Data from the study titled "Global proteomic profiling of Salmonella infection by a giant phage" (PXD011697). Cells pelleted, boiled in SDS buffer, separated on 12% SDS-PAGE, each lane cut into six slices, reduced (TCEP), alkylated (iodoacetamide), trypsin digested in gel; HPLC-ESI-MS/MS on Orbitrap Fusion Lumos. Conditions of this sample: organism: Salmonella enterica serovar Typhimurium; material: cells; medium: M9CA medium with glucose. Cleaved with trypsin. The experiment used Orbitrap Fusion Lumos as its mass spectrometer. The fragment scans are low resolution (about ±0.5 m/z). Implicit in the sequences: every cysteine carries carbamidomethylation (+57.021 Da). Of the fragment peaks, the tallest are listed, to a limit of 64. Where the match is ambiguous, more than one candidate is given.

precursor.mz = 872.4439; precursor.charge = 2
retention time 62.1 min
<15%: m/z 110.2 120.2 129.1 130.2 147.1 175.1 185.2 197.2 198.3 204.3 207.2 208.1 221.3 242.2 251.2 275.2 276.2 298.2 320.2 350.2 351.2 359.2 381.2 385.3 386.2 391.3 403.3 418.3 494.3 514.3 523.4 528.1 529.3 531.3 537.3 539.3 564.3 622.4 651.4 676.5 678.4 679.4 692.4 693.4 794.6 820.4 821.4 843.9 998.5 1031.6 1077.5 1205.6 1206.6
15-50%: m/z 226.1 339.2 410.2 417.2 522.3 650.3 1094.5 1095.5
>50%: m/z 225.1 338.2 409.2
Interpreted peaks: 147.1 -> y1+ +K | 204.3 -> y2+ +G | 275.2 -> y3+ +A | 403.3 -> y4+ +Q | 531.3 -> y5+ +Q | 678.4 -> y6+ +F | 1094.5 -> y10+ | 225.1 -> b2+ +SH | 338.2 -> b3+ +L | 409.2 -> b4+ +A | 522.3 -> b5+ +L | 650.3 -> b6+ +Q | 129.1 -> y1-H2O+ | 385.3 -> y4-H2O+ | 386.2 -> y4-NH3+ | 514.3 -> y5-NH3+ | 1077.5 -> y10-NH3+ | 1205.6 -> y11-NH3+ | 207.2 -> b2-H2O+ | 208.1 -> b2-NH3+ | 320.2 -> b3-H2O+ | 391.3 -> b4-H2O+ | 197.2 -> a2+ | 381.2 -> a4+ | 494.3 -> a5+ | 622.4 -> a6+ | 110.2 -> immonium H | 120.2 -> immonium F | 410.2 -> b4+ 13C | 523.4 -> b5+ 13C
ID: SHLALQPGFDFQQAGK (prob. 0.99)
Molecular formula: C79H118N22O23 | Calculated mass: 1742.8740 Da | Precursor mass error: -0.4 ppm | Intensity explained: 64% | Backbone bonds with an ion: 11 of 15 | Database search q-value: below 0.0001